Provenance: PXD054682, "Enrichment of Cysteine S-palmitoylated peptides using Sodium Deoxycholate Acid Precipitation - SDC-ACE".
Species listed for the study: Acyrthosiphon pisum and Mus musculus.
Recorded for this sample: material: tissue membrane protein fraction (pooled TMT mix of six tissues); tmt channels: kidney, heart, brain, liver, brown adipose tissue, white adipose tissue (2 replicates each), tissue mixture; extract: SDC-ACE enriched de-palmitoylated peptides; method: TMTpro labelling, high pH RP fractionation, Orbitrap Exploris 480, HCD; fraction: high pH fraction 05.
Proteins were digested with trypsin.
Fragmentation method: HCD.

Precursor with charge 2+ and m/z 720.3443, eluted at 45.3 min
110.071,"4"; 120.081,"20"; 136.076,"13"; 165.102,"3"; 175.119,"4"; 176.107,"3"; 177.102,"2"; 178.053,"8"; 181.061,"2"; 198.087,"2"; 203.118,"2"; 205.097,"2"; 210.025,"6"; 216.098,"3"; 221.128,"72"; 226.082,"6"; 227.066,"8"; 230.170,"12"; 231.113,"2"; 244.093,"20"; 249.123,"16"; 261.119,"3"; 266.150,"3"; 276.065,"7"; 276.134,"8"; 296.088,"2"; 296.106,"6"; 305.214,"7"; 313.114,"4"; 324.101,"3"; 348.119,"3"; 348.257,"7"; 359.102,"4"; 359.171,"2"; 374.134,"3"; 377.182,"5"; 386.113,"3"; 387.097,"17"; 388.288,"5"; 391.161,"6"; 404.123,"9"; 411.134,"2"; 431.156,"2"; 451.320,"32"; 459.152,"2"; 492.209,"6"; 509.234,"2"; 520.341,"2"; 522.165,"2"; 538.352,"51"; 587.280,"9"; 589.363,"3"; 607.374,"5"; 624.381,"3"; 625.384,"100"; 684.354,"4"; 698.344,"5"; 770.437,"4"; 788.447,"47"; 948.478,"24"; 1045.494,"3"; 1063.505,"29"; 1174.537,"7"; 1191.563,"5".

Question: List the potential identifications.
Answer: TFQDC(+57.02)YSSK(+304.21) (0.99)

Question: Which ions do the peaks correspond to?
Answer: 120.081 [immonium F]; 136.076 [immonium Y]; 216.098 [int(QD-CO)]; 221.128 [a2]; 231.113 [b2-H2O]; 244.093 [int(QD)]; 249.123 [b2]; 276.065 [int(DC(+57.02))]; 276.134 [int(FQ)]; 296.106 [int(C(+57.02)Y-CO)]; 305.214 [whole tag]; 324.101 [int(C(+57.02)Y)]; 359.171 [b3-H2O]; 377.182 [b3]; 391.161 [int(FQD)]; 404.123 [int(QDC(+57.02))]; 411.134 [int(C(+57.02)YS)]; 451.320 [y1]; 492.209 [b4]; 520.341 [y2-H2O]; 538.352 [y2]; 587.280 [y7-H2O++]; 607.374 [y3-H2O]; 625.384 [y3]; 770.437 [y4-H2O]; 788.447 [y4]; 948.478 [y5]; 1045.494 [y6-H2O]; 1063.505 [y6]; 1174.537 [y7-NH3]; 1191.563 [y7]

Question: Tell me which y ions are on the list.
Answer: y1, y2, y3, y4, y5, y6 and y7.

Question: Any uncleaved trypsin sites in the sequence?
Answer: None present.

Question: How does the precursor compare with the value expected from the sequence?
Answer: theoretical_mz=720.3434; error=+1.2 ppm.

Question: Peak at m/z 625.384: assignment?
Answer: The peak at m/z 625.384 belongs to y3, i.e. the last 3 residues (SSK), charge 1+.